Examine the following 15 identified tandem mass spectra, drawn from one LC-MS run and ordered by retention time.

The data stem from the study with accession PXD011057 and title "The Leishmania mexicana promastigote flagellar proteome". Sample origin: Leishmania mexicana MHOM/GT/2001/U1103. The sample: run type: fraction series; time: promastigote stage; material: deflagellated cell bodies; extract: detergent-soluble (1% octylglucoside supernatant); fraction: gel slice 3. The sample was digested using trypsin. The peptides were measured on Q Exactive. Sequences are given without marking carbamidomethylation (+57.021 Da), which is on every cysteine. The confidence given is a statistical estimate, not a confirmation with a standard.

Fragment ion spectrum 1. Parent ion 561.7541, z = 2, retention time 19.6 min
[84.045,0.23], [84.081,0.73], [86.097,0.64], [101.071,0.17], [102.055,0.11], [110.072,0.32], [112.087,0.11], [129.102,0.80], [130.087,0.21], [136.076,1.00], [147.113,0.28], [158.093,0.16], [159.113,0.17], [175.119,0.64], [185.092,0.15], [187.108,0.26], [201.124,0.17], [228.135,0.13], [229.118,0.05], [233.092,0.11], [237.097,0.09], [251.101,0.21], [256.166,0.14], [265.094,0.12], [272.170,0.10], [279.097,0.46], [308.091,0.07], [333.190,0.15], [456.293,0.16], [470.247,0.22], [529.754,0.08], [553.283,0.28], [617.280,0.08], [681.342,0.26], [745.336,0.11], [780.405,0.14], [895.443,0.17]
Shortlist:
1. YDVQM[Oxidation]HGTR (confidence 99%)
Mods: oxidation on M5
Monoisotopic mass: 1121.4924 Da
Observed mass: 1121.494 Da
Peak annotations: 84.045 is Q-NH3 immonium, 101.071 is Q immonium, 110.072 is H immonium, 112.087 is R-NH3 immonium, 136.076 is Y immonium, 158.093 is y1-NH3, 175.119 is y1, 251.101 is a2, 279.097 is b2, 333.190 is y3, 470.247 is y4, 529.754 is precursor-CH4SO 2+, 553.283 is y5-CH4SO, 617.280 is y5, 681.342 is y6-CH4SO, 745.336 is y6, 895.443 is y8-CH4SO

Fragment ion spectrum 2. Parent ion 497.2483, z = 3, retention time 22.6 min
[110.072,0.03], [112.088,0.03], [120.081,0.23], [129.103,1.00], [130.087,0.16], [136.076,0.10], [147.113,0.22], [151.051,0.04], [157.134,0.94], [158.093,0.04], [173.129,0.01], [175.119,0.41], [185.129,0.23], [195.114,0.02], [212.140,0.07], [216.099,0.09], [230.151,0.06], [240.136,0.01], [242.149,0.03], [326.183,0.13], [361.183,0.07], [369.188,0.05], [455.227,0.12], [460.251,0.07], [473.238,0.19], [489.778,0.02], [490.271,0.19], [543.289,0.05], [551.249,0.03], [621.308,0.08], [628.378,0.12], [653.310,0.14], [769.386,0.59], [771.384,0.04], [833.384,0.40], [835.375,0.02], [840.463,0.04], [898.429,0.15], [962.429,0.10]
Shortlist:
1. ALGGTKEPEM[Oxidation]VADR (confidence 99%)
Mods: oxidation on M10
Monoisotopic mass: 1488.7242 Da
Observed mass: 1488.723 Da
Peak annotations: 112.088 is R-NH3 immonium, 157.134 is a2, 158.093 is y1-NH3, 175.119 is y1, 185.129 is b2, 216.099 is int GGT, 242.149 is b3, 361.183 is y3, 460.251 is y4, 543.289 is y5-CH4SO, 621.308 is y12-CH4SO 2+, 653.310 is y12 2+, 769.386 is y7-CH4SO, 833.384 is y7, 898.429 is y8-CH4SO, 962.429 is y8

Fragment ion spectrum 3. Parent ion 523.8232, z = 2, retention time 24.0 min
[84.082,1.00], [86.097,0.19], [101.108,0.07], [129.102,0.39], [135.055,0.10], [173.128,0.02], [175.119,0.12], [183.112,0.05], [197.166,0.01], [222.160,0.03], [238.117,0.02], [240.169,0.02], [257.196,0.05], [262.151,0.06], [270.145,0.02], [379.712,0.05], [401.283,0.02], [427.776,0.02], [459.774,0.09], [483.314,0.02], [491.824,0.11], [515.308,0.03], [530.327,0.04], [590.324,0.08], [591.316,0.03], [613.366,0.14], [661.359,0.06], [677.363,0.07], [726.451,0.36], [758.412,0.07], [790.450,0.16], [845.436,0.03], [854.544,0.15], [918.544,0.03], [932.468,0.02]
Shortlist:
1. KKLM[Oxidation]ELLR (confidence 99%)
Mods: oxidation on M4
Monoisotopic mass: 1045.6318 Da
Observed mass: 1045.632 Da
Peak annotations: 84.082 is K-NH3 immonium, 86.097 is L/I immonium, 101.108 is a1, 175.119 is y1, 240.169 is b2-NH3, 257.196 is b2, 401.283 is y3, 427.776 is y7-CH4SO 2+, 459.774 is y7 2+, 491.824 is precursor-CH4SO 2+, 515.308 is precursor-NH3 2+, 530.327 is y4, 613.366 is y5-CH4SO, 677.363 is y5, 726.451 is y6-CH4SO, 790.450 is y6, 854.544 is y7-CH4SO, 918.544 is y7

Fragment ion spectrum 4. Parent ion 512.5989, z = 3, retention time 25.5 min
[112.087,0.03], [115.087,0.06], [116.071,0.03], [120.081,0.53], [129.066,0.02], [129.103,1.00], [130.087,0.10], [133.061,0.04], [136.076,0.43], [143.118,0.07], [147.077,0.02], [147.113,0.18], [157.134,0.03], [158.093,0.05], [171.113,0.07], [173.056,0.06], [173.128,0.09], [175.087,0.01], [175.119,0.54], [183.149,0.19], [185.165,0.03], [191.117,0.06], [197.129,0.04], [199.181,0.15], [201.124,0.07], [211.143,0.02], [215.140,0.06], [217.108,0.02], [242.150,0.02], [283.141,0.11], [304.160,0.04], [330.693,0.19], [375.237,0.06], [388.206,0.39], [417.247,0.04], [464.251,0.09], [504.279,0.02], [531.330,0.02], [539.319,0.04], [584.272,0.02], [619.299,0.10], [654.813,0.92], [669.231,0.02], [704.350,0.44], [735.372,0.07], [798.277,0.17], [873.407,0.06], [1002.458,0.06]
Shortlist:
1. KVAAFEDDRESLR (confidence 99%)
Mods: none
Monoisotopic mass: 1534.7740 Da
Observed mass: 1534.775 Da
Peak annotations: 112.087 is R-NH3 immonium, 120.081 is F immonium, 143.118 is int VA-CO, 158.093 is y1-NH3, 171.113 is int VA, 173.128 is int SL-CO, 175.119 is y1, 201.124 is int SL, 211.143 is b2-NH3, 242.150 is int VAA, 330.693 is y5 2+, 375.237 is y3, 388.206 is y6 2+, 504.279 is y4, 619.299 is y10 2+, 654.813 is y11 2+, 704.350 is y12 2+, 873.407 is y7-NH3, 1002.458 is y8-NH3

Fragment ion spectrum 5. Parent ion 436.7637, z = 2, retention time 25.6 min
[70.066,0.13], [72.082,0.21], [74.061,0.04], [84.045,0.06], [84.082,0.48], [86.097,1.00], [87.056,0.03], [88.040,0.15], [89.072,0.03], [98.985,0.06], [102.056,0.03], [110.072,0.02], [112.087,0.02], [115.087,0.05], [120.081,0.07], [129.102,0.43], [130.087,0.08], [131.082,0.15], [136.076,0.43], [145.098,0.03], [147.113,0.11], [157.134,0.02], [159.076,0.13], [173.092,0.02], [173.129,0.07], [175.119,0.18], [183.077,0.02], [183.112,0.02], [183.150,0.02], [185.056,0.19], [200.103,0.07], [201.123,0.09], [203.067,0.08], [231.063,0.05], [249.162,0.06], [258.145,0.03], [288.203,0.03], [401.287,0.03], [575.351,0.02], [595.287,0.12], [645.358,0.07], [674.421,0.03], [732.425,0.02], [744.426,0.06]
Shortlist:
1. KVEDLLR (confidence 98%)
Mods: none
Monoisotopic mass: 871.5127 Da
Observed mass: 871.513 Da
Peak annotations: 72.082 is V immonium, 84.045 is E-H2O immonium, 84.082 is K-NH3 immonium, 86.097 is L/I immonium, 88.040 is D immonium, 102.056 is E immonium, 112.087 is R-NH3 immonium, 175.119 is y1, 288.203 is y2, 401.287 is y3, 645.358 is y5, 744.426 is y6

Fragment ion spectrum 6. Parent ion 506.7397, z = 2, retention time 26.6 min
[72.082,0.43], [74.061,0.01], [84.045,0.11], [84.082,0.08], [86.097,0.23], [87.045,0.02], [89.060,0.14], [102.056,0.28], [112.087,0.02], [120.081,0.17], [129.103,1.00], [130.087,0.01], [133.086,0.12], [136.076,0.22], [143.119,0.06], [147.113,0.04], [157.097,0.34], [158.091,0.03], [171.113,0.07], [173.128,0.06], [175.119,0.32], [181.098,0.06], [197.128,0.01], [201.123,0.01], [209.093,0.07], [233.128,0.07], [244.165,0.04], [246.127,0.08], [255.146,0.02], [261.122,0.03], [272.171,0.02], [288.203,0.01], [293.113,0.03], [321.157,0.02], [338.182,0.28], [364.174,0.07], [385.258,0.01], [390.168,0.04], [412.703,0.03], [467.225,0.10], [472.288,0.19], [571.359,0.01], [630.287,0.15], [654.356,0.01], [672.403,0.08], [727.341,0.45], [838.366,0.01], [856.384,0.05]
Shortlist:
1. GVEPYEYR (confidence 99%)
Mods: none
Monoisotopic mass: 1011.4662 Da
Observed mass: 1011.465 Da
Peak annotations: 72.082 is V immonium, 84.045 is E-H2O immonium, 102.056 is E immonium, 112.087 is R-NH3 immonium, 129.103 is a2, 136.076 is Y immonium, 157.097 is b2, 158.091 is y1-NH3, 175.119 is y1, 233.128 is int PY-CO, 261.122 is int PY, 293.113 is int YE, 321.157 is y2-NH3, 338.182 is y2, 364.174 is y5 2+, 390.168 is int EPY, 467.225 is y3, 630.287 is y4, 727.341 is y5, 838.366 is b7, 856.384 is y6

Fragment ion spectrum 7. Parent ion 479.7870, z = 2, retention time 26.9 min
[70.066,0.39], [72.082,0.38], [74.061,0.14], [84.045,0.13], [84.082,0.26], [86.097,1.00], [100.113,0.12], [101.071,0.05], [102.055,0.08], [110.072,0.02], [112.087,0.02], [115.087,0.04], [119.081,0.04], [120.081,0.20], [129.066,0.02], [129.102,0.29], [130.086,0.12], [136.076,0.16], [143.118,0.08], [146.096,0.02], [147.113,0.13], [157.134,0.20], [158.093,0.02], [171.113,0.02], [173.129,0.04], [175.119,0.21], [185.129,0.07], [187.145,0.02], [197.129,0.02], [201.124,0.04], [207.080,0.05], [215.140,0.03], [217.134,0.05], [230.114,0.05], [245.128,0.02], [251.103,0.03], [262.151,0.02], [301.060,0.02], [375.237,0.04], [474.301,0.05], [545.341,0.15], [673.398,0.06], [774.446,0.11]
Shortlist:
1. ALTQAVLSR (confidence 99%)
Mods: none
Monoisotopic mass: 957.5607 Da
Observed mass: 957.559 Da
Peak annotations: 72.082 is V immonium, 74.061 is T immonium, 84.045 is Q-NH3 immonium, 86.097 is L/I immonium, 101.071 is Q immonium, 112.087 is R-NH3 immonium, 143.118 is int AV-CO, 157.134 is a2, 158.093 is y1-NH3, 171.113 is int AV, 173.129 is int LS-CO, 175.119 is y1, 185.129 is b2, 187.145 is int LT-CO, 197.129 is int LT-H2O, 201.124 is int LS, 215.140 is int LT, 230.114 is int TQ, 262.151 is y2, 375.237 is y3, 474.301 is y4, 545.341 is y5, 673.398 is y6, 774.446 is y7

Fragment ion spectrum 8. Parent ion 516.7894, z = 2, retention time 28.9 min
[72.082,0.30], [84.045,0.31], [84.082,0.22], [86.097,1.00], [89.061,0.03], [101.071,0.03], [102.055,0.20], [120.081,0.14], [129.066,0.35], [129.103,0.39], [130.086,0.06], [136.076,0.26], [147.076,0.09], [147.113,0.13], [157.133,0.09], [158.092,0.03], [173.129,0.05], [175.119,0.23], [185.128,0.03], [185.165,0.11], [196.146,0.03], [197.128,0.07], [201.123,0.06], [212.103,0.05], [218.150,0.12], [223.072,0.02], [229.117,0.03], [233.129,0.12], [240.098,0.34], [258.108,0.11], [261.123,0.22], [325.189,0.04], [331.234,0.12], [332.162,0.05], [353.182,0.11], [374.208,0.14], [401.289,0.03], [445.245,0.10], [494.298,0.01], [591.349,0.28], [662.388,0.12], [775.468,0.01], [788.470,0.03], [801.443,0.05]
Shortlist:
1. EQLAPYLAK (confidence 99%)
Mods: none
Monoisotopic mass: 1031.5651 Da
Observed mass: 1031.564 Da
Peak annotations: 84.045 is E-H2O immonium, 84.082 is K-NH3 immonium, 86.097 is L/I immonium, 101.071 is Q immonium, 102.055 is a1, 129.103 is y1-H2O, 130.086 is y1-NH3, 136.076 is Y immonium, 147.113 is y1, 157.133 is int LA-CO, 185.128 is int LA, 201.123 is y2-NH3, 218.150 is y2, 233.129 is int PY-CO, 240.098 is b2-H2O, 258.108 is b2, 261.123 is int PY, 331.234 is y3, 332.162 is int APY, 353.182 is b3-H2O, 374.208 is int PYL, 445.245 is int LAPY, 494.298 is y4, 591.349 is y5, 662.388 is y6, 775.468 is y7

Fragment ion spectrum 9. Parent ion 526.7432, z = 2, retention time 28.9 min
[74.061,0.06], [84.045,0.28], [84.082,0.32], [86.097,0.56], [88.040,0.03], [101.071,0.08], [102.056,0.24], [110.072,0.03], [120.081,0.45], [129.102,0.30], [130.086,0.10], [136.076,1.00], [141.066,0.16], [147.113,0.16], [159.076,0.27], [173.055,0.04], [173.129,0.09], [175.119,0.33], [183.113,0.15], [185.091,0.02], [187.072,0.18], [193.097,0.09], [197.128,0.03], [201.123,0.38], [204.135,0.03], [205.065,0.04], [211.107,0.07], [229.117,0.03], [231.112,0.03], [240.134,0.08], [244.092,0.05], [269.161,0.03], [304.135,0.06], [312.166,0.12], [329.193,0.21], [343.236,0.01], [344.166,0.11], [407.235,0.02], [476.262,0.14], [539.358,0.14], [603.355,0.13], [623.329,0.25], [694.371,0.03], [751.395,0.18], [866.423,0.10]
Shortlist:
1. GEDGAFFPGR (confidence 99%)
Mods: none
Monoisotopic mass: 1051.4723 Da
Observed mass: 1051.472 Da
Peak annotations: 84.045 is E-H2O immonium, 88.040 is D immonium, 102.056 is E immonium, 120.081 is F immonium, 159.076 is a2, 175.119 is y1, 187.072 is b2, 244.092 is int DGA, 312.166 is y5 2+, 329.193 is y3, 476.262 is y4, 623.329 is y5, 694.371 is y6, 751.395 is y7, 866.423 is y8

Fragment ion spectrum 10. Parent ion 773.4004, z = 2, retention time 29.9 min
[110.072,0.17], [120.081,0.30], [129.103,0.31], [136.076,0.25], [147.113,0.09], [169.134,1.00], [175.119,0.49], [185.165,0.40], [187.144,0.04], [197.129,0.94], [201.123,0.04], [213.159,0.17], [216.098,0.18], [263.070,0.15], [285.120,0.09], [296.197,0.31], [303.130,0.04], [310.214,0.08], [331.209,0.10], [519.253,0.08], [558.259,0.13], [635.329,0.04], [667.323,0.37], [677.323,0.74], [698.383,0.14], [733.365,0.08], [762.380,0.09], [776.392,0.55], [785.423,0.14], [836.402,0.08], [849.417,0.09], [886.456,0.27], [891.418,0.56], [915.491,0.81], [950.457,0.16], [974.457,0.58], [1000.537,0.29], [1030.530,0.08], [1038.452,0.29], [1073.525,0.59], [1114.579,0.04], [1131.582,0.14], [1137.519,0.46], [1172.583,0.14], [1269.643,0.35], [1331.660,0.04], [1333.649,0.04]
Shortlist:
1. VLPVVM[Oxidation]DVGTNTER (confidence 99%)
Mods: oxidation on M6
Monoisotopic mass: 1544.7868 Da
Observed mass: 1544.786 Da
Peak annotations: 175.119 is y1, 185.165 is a2, 213.159 is b2, 296.197 is int PVV, 310.214 is b3, 519.253 is y4, 558.259 is int PVVM[Oxidation]D, 635.329 is y12-CH4SO 2+, 667.323 is y12 2+, 677.323 is y6, 776.392 is y7, 891.418 is y8, 974.457 is y9-CH4SO, 1038.452 is y9, 1073.525 is y10-CH4SO, 1137.519 is y10, 1269.643 is y12-CH4SO, 1333.649 is y12

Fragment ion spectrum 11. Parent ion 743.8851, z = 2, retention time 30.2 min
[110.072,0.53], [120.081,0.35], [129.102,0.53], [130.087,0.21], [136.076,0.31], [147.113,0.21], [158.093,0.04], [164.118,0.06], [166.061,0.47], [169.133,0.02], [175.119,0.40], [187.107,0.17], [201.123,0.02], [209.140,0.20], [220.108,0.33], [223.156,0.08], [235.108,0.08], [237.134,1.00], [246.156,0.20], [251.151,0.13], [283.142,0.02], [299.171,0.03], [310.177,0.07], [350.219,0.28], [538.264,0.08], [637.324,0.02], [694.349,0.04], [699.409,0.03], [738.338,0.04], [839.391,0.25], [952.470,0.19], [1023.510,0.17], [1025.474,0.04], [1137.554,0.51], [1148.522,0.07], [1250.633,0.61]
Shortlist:
1. VHLNALTAEYEAR (confidence 99%)
Mods: none
Monoisotopic mass: 1485.7576 Da
Observed mass: 1485.756 Da
Peak annotations: 110.072 is H immonium, 136.076 is Y immonium, 158.093 is y1-NH3, 175.119 is y1, 209.140 is a2, 223.156 is int HL-CO, 237.134 is b2, 246.156 is y2, 251.151 is int HL, 299.171 is int LNA, 350.219 is b3, 538.264 is y4, 694.349 is y12 2+, 738.338 is y6, 839.391 is y7, 952.470 is y8, 1023.510 is y9, 1137.554 is y10, 1250.633 is y11

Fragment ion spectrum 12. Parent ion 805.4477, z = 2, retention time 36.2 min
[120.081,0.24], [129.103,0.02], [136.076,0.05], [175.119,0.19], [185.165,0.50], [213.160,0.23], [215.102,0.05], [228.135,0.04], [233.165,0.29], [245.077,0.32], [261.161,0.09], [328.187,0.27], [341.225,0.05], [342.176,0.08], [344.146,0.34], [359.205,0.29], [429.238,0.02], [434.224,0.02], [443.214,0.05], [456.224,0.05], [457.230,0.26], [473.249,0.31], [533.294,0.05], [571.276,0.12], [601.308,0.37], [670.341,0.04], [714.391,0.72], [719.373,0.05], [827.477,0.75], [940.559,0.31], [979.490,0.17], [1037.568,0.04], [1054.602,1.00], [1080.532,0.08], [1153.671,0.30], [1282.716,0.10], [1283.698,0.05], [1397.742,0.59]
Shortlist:
1. IVDEVNLLLQNPSR (confidence 99%)
Mods: none
Monoisotopic mass: 1608.8835 Da
Observed mass: 1608.881 Da
Peak annotations: 175.119 is y1, 185.165 is a2, 213.160 is b2, 215.102 is int VD, 228.135 is int NL, 245.077 is int DE, 328.187 is b3, 342.176 is y3-NH3, 344.146 is int VDE, 359.205 is y3, 429.238 is a4, 443.214 is int VDEV, 456.224 is y4-NH3, 457.230 is b4, 473.249 is y4, 601.308 is y5, 670.341 is b6, 714.391 is y6, 827.477 is y7, 940.559 is y8, 1037.568 is y9-NH3, 1054.602 is y9, 1153.671 is y10, 1282.716 is y11, 1397.742 is y12

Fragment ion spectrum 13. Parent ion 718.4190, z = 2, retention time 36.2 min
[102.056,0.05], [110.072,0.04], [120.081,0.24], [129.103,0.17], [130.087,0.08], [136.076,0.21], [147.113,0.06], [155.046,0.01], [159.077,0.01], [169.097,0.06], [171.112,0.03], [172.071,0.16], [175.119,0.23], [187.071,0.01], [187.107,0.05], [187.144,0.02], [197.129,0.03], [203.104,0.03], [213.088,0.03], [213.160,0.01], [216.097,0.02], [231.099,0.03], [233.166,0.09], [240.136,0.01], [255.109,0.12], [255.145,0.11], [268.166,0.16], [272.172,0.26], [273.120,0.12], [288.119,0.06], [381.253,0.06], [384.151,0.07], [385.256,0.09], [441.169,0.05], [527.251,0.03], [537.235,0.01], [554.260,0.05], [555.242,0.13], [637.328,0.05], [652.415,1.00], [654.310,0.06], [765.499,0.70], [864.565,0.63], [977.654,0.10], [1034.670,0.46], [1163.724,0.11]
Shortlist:
1. GNTEGLVLPAVIPR (confidence 99%)
Mods: none
Monoisotopic mass: 1434.8195 Da
Observed mass: 1434.823 Da
Peak annotations: 102.056 is E immonium, 155.046 is b2-NH3, 159.077 is int EG-CO, 169.097 is int PA, 171.112 is int GL, 172.071 is b2, 175.119 is y1, 187.071 is int EG, 203.104 is int TE-CO, 213.088 is int TE-H2O, 213.160 is int LV, 216.097 is int NT, 231.099 is int TE, 255.109 is b3-H2O, 255.145 is y2-NH3, 268.166 is int PAV, 272.172 is y2, 273.120 is b3, 288.119 is int TEG, 381.253 is int VLPA, 384.151 is b4-H2O, 385.256 is y3, 441.169 is b5-H2O, 554.260 is b6-H2O, 555.242 is b6-NH3, 652.415 is y6, 654.310 is b7-NH3, 765.499 is y7, 864.565 is y8, 977.654 is y9, 1034.670 is y10, 1163.724 is y11

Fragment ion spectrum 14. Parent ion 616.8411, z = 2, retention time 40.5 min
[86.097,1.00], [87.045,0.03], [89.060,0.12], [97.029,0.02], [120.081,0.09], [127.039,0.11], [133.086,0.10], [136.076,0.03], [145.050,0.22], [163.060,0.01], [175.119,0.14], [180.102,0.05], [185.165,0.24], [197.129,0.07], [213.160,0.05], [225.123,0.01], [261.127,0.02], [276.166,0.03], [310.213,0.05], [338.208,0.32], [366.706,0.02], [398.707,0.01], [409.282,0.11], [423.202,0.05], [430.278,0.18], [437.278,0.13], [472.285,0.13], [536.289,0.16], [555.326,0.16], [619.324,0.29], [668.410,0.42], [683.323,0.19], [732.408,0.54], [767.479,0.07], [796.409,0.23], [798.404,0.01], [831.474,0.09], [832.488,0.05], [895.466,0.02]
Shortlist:
1. [Gln->pyro-Glu]-QLLVLM[Oxidation]LM[Oxidation]TR (confidence 99%)
Mods: cyclisation to pyroglutamate on the N-terminus, oxidation on M6 and oxidation on M8
Monoisotopic mass: 1231.6669 Da
Observed mass: 1231.668 Da
Peak annotations: 86.097 is L/I immonium, 175.119 is y1, 185.165 is int LV-CO, 197.129 is a2, 213.160 is int LV, 225.123 is b2, 261.127 is int LM[Oxidation], 276.166 is y2, 310.213 is a3, 338.208 is b3, 366.706 is y6-CH4SO 2+, 398.707 is y6 2+, 409.282 is a4, 423.202 is y3, 437.278 is b4, 472.285 is y4-CH4SO, 536.289 is y4, 619.324 is y5-CH4SO, 683.323 is y5, 732.408 is y6-CH4SO, 796.409 is y6, 831.474 is y7-CH4SO, 895.466 is y7

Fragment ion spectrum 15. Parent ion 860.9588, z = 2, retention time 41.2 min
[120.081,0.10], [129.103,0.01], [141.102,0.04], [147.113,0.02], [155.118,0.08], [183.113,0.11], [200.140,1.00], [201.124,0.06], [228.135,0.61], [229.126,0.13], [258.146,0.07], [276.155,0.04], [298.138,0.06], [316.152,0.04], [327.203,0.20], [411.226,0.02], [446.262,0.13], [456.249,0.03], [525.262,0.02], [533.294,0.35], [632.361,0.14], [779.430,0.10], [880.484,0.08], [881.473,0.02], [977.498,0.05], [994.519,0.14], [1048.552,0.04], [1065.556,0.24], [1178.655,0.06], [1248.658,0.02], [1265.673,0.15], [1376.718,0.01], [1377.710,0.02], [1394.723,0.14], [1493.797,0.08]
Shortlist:
1. NIVESLANTFVSGLEK (confidence 99%)
Mods: none
Monoisotopic mass: 1719.9043 Da
Observed mass: 1719.903 Da
Peak annotations: 120.081 is F immonium, 129.103 is y1-H2O, 147.113 is y1, 183.113 is int SL-H2O, 200.140 is a2, 201.124 is int SL, 228.135 is b2, 258.146 is y2-H2O, 276.155 is y2, 298.138 is int VES-H2O, 316.152 is int VES, 327.203 is b3, 446.262 is y4, 456.249 is b4, 525.262 is b5-H2O, 533.294 is y5, 632.361 is y6, 779.430 is y7, 880.484 is y8, 977.498 is y9-NH3, 994.519 is y9, 1065.556 is y10, 1178.655 is y11, 1248.658 is y12-NH3, 1265.673 is y12, 1376.718 is y13-H2O, 1377.710 is y13-NH3, 1394.723 is y13, 1493.797 is y14